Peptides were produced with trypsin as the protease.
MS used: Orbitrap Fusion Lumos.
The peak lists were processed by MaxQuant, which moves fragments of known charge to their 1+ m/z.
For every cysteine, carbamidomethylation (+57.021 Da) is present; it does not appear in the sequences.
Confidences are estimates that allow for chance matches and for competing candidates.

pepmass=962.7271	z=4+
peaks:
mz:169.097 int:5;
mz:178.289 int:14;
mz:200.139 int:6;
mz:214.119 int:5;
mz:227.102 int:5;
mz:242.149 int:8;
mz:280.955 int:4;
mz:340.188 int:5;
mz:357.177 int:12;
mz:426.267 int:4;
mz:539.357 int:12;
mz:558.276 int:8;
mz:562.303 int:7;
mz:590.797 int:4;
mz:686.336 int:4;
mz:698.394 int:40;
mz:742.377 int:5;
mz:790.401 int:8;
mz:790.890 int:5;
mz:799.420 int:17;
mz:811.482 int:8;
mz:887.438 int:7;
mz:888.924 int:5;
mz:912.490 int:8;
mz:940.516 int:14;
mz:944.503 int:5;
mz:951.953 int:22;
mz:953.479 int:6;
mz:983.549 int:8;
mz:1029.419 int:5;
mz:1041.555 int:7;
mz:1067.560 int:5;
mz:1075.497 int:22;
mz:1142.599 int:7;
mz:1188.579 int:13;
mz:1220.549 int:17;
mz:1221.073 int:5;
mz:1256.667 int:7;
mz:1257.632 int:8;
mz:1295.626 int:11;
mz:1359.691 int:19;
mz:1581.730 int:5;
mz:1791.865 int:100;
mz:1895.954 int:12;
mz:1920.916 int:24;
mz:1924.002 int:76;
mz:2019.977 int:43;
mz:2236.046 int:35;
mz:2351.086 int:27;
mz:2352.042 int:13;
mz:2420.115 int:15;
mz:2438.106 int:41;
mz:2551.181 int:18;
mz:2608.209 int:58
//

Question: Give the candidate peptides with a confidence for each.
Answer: LQDISELLATGVGLSDSEVEPDGEHNTTELPQAVAGR
Confidence: 99%

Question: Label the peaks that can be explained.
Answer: 698.394 y7 | 811.482 y8 | 940.516 y9 | 1041.555 y10 | 1142.599 y11 | 1256.667 y12 | 790.401 y15++ | 1791.865 y17 | 1920.916 y18 | 2019.977 y19 | 2236.046 y21 | 2351.086 y22 | 2438.106 y23 | 2551.181 y24 | 2608.209 y25 | 242.149 b2 | 357.177 b3 | 686.336 b6 | 799.420 b7 | 912.490 b8 | 983.549 b9 | 887.438 y17-H2O++ | 951.953 y18-H2O++ | 2420.115 y23-H2O | 1295.626 y25-H2O++ | 1067.560 b10-NH3 | 214.119 internal GVG | 227.102 internal EP | 340.188 internal ELP

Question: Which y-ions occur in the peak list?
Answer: y7, y8, y9, y10, y11, y12, y15, y17, y18, y19, y21, y22, y23, y24 and y25.